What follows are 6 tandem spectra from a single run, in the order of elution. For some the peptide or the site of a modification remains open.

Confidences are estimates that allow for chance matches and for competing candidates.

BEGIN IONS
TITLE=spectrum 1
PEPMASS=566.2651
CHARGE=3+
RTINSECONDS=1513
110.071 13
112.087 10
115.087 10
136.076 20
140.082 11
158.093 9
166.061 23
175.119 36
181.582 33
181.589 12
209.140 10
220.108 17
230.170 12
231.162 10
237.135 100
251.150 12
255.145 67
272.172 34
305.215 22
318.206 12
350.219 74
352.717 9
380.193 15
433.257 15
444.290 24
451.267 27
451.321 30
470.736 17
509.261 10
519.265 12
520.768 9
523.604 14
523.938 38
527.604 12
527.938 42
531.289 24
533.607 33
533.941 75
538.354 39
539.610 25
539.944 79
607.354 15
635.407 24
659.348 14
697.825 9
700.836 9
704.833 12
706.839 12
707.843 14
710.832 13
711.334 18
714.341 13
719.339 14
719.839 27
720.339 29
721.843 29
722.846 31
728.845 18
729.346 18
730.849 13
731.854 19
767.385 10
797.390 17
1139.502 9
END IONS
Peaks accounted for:
175.119 → y1 +R
272.172 → y2 +P
531.289 → y5 +GTT
659.348 → y6 +Q
231.162 → b1²⁺ +[+304.2071]-R
158.093 → y1-NH3
255.145 → y2-NH3
607.354 → b2-NH3
767.385 → b3-NH3
470.736 → b5-H3PO4²⁺
533.607 → prec-H3PO4³⁺
112.087 → immonium R-NH3
136.076 → immonium Y
305.215 → whole tag
Plausible peptides:
* [+304.2071]-RYC[+57.0215]SS[+79.9663]QGTTPR (0.70)
* [+304.2071]-RYC[+57.0215]S[+79.9663]SQGTTPR (0.30)
The peaks do not settle the modification site.
Species: Plasmodium falciparum

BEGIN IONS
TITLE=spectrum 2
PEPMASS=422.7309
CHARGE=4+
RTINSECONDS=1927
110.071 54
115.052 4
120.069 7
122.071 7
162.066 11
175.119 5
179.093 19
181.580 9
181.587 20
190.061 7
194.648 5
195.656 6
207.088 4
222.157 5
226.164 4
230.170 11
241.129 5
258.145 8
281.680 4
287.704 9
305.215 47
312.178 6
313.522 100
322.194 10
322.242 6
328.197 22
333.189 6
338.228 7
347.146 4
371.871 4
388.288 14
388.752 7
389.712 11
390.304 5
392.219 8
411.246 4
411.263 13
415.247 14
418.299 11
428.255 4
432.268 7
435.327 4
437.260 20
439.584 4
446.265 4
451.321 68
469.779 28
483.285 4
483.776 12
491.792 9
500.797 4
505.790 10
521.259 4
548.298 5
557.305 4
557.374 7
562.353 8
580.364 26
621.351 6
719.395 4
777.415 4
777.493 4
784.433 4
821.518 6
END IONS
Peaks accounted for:
451.321 → y1 +K[+304.2071]
226.164 → y1²⁺
580.364 → y2 +E
418.299 → b1 +[+304.2071]-I
287.704 → b2²⁺ +R
562.353 → y2-H2O
281.680 → y2-H2O²⁺
557.374 → b2-NH3
437.260 → b5-H3PO4²⁺
505.790 → b6-H3PO4²⁺
390.304 → a1
110.071 → immonium H
305.215 → whole tag
Plausible peptides:
* [+304.2071]-IRETS[+79.9663]HEK[+304.2071] (0.60)
* [+304.2071]-IRET[+79.9663]SHEK[+304.2071] (0.35)
The peaks do not settle the modification site.
Species: Plasmodium falciparum

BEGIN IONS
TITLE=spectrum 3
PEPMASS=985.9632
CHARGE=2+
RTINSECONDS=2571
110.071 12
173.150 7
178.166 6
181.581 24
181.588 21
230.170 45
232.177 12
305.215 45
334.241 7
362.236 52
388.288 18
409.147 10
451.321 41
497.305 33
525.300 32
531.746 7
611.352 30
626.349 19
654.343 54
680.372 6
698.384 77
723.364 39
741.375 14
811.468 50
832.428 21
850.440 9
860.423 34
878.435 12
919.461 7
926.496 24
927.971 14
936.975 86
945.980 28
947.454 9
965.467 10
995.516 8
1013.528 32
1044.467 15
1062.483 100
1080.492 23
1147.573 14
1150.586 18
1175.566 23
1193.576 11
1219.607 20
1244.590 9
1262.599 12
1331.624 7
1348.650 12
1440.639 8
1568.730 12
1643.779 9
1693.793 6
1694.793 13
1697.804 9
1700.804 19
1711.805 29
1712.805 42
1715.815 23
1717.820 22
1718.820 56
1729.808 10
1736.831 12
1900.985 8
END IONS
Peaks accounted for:
451.321 → y1 +K[+304.2071]
611.352 → y2 +C[+57.0215]
698.384 → y3 +S
811.468 → y4 +I
926.496 → y5 +D
362.236 → b1 +[+304.2071]-G
525.300 → b2 +Y
654.343 → b3 +E
741.375 → b4 +S
878.435 → b5 +H
680.372 → y3-H2O
995.516 → y6-H3PO4
1219.607 → y8-H3PO4
1348.650 → y9-H3PO4
723.364 → b4-H2O
860.423 → b5-H2O
947.454 → b6-H3PO4
1062.483 → b7-H3PO4
531.746 → b7-H3PO4²⁺
1175.566 → b8-H3PO4
1262.599 → b9-H3PO4
334.241 → a1
497.305 → a2
626.349 → a3
850.440 → a5
936.975 → prec-H3PO4²⁺
110.071 → immonium H
305.215 → whole tag
Plausible peptides:
* [+304.2071]-GYESHS[+79.9663]DISC[+57.0215]K[+304.2071] (0.80)
* [+304.2071]-GYES[+79.9663]HSDISC[+57.0215]K[+304.2071] (0.20)
The peaks do not settle the modification site.
Species: Plasmodium falciparum

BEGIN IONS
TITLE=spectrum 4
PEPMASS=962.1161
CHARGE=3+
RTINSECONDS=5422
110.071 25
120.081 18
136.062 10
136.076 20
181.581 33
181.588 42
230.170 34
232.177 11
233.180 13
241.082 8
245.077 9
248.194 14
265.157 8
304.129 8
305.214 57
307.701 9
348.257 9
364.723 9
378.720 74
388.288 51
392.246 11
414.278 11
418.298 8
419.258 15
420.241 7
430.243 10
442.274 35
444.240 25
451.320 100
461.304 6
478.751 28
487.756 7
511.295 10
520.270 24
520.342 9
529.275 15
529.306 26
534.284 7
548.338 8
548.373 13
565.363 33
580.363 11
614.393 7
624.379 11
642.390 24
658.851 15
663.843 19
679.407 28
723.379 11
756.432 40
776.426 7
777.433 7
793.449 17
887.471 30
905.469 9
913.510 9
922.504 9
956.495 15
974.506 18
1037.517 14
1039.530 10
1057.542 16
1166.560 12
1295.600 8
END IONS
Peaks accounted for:
451.320 → y1 +K[+304.2071]
565.363 → y2 +N
679.407 → y3 +N
793.449 → y4 +N
1037.517 → y6 +DE
1166.560 → y7 +E
1295.600 → y8 +E
442.274 → b1 +[+304.2071]-H
529.306 → b2 +S
265.157 → b2²⁺
642.390 → b3 +I
756.432 → b4 +N
378.720 → b4²⁺
887.471 → b5 +M
444.240 → b5²⁺
974.506 → b6 +S
487.756 → b6²⁺
548.338 → y2-NH3
776.426 → y4-NH3
905.469 → y5-NH3
511.295 → b2-H2O
624.379 → b3-H2O
956.495 → b6-H2O
478.751 → b6-H2O²⁺
1057.542 → b7-H3PO4
529.275 → b7-H3PO4²⁺
414.278 → a1
614.393 → a3
245.077 → ED internal
110.071 → immonium H
120.081 → immonium F
305.214 → whole tag
Plausible peptides:
* [+304.2071]-HSINMST[+79.9663]LSSFEEDENNNK[+304.2071] (0.75)
* [+304.2071]-HSINMS[+79.9663]TLSSFEEDENNNK[+304.2071] (0.10)
* [+304.2071]-HSINMSTLS[+79.9663]SFEEDENNNK[+304.2071] (0.10)
* [+304.2071]-HSINMSTLSS[+79.9663]FEEDENNNK[+304.2071] (0.05)
The peaks do not settle the modification site.
Species: Plasmodium falciparum

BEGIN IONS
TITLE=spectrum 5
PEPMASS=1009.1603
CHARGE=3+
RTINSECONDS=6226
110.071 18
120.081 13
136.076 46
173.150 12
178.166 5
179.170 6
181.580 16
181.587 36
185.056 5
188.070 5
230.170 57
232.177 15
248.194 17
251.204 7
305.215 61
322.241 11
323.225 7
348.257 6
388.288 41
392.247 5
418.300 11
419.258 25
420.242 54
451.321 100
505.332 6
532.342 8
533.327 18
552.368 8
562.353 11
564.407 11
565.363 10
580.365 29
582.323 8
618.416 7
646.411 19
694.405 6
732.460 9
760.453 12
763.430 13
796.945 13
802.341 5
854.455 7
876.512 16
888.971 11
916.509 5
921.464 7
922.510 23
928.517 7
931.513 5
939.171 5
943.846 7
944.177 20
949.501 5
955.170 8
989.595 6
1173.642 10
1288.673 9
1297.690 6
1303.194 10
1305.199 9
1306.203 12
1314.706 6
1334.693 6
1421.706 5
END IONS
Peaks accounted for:
451.321 → y1 +K[+304.2071]
580.365 → y2 +E
694.405 → y3 +N
420.242 → b1 +[+304.2071]-D
533.327 → b2 +L
646.411 → b3 +L
760.453 → b4 +N
562.353 → y2-H2O
763.430 → y4-H3PO4
876.512 → y5-H3PO4
989.595 → y6-H3PO4
1421.706 → y10-H3PO4
392.247 → a1
505.332 → a2
618.416 → a3
732.460 → a4
305.215 → whole tag
Plausible peptides:
* [+304.2071]-DLLNM[+15.9949]S[+79.9663]K[+304.2071]DDDSILS[+79.9663]NEK[+304.2071] (0.70)
* [+304.2071]-DLLNM[+15.9949]SK[+304.2071]DDDS[+79.9663]ILS[+79.9663]NEK[+304.2071] (0.30)
The peaks do not settle the modification site.
Species: Plasmodium falciparum

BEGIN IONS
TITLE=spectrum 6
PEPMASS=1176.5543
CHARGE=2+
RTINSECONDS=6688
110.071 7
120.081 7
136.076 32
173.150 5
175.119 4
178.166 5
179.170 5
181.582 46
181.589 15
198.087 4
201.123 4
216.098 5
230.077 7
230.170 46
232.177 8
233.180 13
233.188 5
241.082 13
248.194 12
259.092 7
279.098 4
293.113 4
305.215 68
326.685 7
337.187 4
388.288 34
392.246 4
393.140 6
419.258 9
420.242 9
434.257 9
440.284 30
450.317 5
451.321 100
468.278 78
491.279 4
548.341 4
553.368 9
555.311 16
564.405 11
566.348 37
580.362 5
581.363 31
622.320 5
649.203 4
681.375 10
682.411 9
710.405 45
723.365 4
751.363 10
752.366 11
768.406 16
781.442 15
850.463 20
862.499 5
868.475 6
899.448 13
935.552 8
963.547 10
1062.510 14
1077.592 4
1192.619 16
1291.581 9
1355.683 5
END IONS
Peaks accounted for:
451.321 → y1 +K[+304.2071]
566.348 → y2 +D
681.375 → y3 +D
768.406 → y4 +S
899.448 → y5 +M
1062.510 → y6 +Y
1291.581 → y8 +ND
468.278 → b1 +[+304.2071]-Y
581.363 → b2 +L
710.405 → b3 +E
781.442 → b4 +A
548.341 → y2-H2O
850.463 → b5-H3PO4
963.547 → b6-H3PO4
1077.592 → b7-H3PO4
1192.619 → b8-H3PO4
1355.683 → b9-H3PO4
440.284 → a1
553.368 → a2
682.411 → a3
230.077 → ND internal
279.098 → DY internal
393.140 → NDY internal
136.076 → immonium Y
305.215 → whole tag
Plausible peptides:
* [+304.2071]-YLEAS[+79.9663]INDYMSDDK[+304.2071] (0.99)
Mods: a TMTpro tag on the N-terminus, phosphorylation on S5 and a TMTpro tag on K14; Calculated monoisotopic mass: 2351.0889 Da; Matched intensity: 60%; Species: Plasmodium falciparum; Stretches of unproven order: S5-I6, N7-D8

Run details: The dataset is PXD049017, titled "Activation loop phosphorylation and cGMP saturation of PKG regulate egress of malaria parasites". Species of origin: Plasmodium falciparum 3D7. Experimental condition: strain: 3D7; material: schizonts; treatment: compound 2 for 2 h then washout for 15 min; extract: phosphopeptides (SMOAC TiO2 and Fe-NTA), high pH reversed-phase fraction; tmt mix: PKG-GFP control, pkg T695A and pkg T695E lines (rapamycin treated), 3 biological x 2 technical replicates; fraction: 4. Proteins were cut into peptides with trypsin. Data were collected with HCD fragmentation on Orbitrap Eclipse.